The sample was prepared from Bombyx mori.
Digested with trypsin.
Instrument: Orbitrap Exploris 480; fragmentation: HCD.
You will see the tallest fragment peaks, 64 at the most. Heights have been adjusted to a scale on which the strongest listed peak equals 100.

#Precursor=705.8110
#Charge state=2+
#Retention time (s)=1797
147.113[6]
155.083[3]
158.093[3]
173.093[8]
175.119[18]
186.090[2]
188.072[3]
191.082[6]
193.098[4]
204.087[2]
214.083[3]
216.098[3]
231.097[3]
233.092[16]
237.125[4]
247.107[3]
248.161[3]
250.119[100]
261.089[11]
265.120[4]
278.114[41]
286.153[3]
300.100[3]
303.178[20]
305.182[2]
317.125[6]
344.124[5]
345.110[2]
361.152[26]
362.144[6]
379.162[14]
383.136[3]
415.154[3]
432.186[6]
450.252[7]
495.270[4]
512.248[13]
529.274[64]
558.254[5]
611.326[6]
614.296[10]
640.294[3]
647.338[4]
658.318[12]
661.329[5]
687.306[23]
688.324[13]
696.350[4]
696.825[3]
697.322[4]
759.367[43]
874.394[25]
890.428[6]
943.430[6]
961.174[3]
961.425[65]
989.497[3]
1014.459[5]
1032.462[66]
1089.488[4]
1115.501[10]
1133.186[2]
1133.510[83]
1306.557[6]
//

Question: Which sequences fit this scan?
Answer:
  NYTASDTEPEQR (confident)

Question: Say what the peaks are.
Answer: 175.12 [y1], 303.18 [y2], 529.27 [y4], 658.32 [y5], 759.37 [y6], 874.39 [y7], 961.43 [y8], 1032.46 [y9], 1133.51 [y10], 278.11 [b2], 379.16 [b3], 158.09 [y1-NH3], 286.15 [y2-NH3], 512.25 [y4-NH3], 1014.46 [y9-H2O], 1115.50 [y10-H2O], 558.25 [y10-H2O^2], 261.09 [b2-NH3], 361.15 [b3-H2O], 432.19 [b4-H2O], 250.12 [a2], 155.08 [int(TA-H2O)], 173.09 [int(TA)], 231.10 [int(TE)], 237.13 [int(YT-CO)], 247.11 [int(YT-H2O)], 265.12 [int(YT)]

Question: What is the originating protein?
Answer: Phenoloxidase subunit 1 (Q27451), residues 184 to 195 (not unique: other genes encoding it, 1).

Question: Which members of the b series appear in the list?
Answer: b2 and b3.